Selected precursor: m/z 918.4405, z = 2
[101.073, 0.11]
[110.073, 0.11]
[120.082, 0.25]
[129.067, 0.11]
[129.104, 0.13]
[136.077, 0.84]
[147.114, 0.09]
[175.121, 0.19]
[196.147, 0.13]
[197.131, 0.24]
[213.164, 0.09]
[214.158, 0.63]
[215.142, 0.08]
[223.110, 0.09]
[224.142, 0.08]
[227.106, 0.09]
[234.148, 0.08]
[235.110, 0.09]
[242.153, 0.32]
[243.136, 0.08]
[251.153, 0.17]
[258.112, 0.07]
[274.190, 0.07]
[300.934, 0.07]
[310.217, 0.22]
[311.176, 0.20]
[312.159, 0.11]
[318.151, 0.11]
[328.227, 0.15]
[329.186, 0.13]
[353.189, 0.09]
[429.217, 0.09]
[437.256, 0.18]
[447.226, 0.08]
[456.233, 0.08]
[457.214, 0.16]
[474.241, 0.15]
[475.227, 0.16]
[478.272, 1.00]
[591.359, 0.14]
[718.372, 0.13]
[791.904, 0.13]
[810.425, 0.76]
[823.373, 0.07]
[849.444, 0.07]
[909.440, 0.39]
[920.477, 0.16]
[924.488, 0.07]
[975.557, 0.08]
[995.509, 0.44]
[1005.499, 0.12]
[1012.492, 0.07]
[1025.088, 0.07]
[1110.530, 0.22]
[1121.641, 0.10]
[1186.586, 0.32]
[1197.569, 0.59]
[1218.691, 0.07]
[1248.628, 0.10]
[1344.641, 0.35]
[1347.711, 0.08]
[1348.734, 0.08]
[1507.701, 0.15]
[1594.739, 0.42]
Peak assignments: 101.073 a1+; 120.082 F immonium; 136.077 Y immonium; 175.121 y1+; 214.158 a2+; 224.142 b2-H2O+; 235.110 int. FS; 242.153 b2+; 274.190 y2+; 311.176 b3-H2O+; 312.159 b3-NH3+; 329.186 b3+; 437.256 y3+; 474.241 b4-H2O+; 475.227 b4-NH3+; 810.425 y6+; 823.373 b7-H2O+; 909.440 parent-H2O++; 920.477 y7-H2O+; 995.509 y8+; 1110.530 y9+; 1197.569 y10+; 1344.641 y11+; 1507.701 y12+; 1594.739 y13+
Assignment: QISYFSDGQPFEYVR
ID confidence: good
Also possible: nothing close
PTMs: none
Theoretical neutral mass: 1834.8526 Da
Error: +7.5 ppm
Organism: Carnobacterium maltaromaticum
Precursor neutral mass: 1834.866 Da

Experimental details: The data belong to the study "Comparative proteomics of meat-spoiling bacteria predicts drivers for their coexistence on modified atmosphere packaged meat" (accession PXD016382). Digest: trypsin. How were the spectra acquired? On Q Exactive HF-X, using HCD.